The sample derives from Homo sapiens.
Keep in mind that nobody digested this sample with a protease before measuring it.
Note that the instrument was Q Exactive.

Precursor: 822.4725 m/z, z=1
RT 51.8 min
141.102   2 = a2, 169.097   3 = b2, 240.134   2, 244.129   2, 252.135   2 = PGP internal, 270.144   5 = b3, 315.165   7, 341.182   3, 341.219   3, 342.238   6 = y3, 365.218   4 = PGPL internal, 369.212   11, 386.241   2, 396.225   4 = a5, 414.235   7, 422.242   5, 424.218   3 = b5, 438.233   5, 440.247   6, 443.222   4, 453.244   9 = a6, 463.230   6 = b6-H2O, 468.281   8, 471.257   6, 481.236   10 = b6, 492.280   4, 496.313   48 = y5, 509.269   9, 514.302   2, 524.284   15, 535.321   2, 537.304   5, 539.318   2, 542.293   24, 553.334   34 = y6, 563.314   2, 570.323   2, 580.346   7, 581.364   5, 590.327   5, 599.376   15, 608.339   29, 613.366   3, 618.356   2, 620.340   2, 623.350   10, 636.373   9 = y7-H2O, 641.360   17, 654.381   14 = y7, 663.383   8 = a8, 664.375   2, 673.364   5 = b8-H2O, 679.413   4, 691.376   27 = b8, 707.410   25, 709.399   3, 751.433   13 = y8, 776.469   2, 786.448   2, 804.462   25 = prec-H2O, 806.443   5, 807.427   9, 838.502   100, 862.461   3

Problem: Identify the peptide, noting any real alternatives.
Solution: APTGPGPLL (0.99)